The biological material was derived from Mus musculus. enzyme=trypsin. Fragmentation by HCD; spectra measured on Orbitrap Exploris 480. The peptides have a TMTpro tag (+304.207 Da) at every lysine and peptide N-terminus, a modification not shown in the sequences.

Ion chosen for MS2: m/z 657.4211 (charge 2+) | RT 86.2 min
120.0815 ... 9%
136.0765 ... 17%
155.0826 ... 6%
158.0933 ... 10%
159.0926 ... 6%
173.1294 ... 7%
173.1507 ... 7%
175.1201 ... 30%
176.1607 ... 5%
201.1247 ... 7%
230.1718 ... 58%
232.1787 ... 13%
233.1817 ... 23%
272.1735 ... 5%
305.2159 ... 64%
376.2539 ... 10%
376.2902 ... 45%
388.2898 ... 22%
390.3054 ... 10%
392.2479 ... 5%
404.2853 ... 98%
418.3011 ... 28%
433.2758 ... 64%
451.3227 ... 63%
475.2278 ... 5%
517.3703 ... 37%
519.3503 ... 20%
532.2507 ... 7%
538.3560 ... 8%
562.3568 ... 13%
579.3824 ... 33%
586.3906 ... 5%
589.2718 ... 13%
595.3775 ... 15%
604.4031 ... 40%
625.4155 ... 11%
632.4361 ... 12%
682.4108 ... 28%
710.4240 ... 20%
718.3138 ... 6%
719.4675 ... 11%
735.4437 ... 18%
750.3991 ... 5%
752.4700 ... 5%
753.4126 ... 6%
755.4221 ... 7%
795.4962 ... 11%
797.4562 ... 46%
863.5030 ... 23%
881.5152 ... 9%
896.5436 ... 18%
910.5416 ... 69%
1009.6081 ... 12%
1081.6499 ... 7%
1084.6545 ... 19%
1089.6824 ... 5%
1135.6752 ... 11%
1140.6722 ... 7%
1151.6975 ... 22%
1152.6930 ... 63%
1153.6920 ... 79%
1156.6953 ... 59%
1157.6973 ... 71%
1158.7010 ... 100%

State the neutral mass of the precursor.
(m/z − 1.00728) × 2 = 1312.828 Da.

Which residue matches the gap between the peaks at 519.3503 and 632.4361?
Gap 113.0858: leucine or isoleucine (L/I), residue mass 113.0841.

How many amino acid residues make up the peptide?
Residues: 7.

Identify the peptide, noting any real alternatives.
1. LTISGSK, probability 99%

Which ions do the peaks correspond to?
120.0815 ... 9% none
136.0765 ... 17% none
155.0826 ... 6% none
158.0933 ... 10% none
159.0926 ... 6% none
173.1294 ... 7% none
173.1507 ... 7% none
175.1201 ... 30% none
176.1607 ... 5% none
201.1247 ... 7% none
230.1718 ... 58% none
232.1787 ... 13% none
233.1817 ... 23% none
272.1735 ... 5% none
305.2159 ... 64% intact tag
376.2539 ... 10% none
376.2902 ... 45% none
388.2898 ... 22% none
390.3054 ... 10% a1+
392.2479 ... 5% none
404.2853 ... 98% none
418.3011 ... 28% b1+
433.2758 ... 64% none
451.3227 ... 63% y1+
475.2278 ... 5% none
517.3703 ... 37% none
519.3503 ... 20% b2+
532.2507 ... 7% none
538.3560 ... 8% y2+
562.3568 ... 13% none
579.3824 ... 33% none
586.3906 ... 5% none
589.2718 ... 13% none
595.3775 ... 15% y3+
604.4031 ... 40% none
625.4155 ... 11% none
632.4361 ... 12% b3+
682.4108 ... 28% y4+
710.4240 ... 20% none
718.3138 ... 6% none
719.4675 ... 11% b4+
735.4437 ... 18% none
750.3991 ... 5% none
752.4700 ... 5% none
753.4126 ... 6% none
755.4221 ... 7% none
795.4962 ... 11% y5+
797.4562 ... 46% none
863.5030 ... 23% none
881.5152 ... 9% none
896.5436 ... 18% y6+
910.5416 ... 69% none
1009.6081 ... 12% none
1081.6499 ... 7% none
1084.6545 ... 19% none
1089.6824 ... 5% none
1135.6752 ... 11% none
1140.6722 ... 7% none
1151.6975 ... 22% none
1152.6930 ... 63% none
1153.6920 ... 79% none
1156.6953 ... 59% none
1157.6973 ... 71% none
1158.7010 ... 100% none

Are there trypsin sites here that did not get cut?
The peptide contains none.

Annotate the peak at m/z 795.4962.
That peak, m/z 795.4962, is y5+: the last 5 residues (ISGSK), charge 1+.

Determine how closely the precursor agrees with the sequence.
The m/z should be 657.4178 in theory, so the error is +4.9 ppm.

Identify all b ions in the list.
b1, b2, b3 and b4.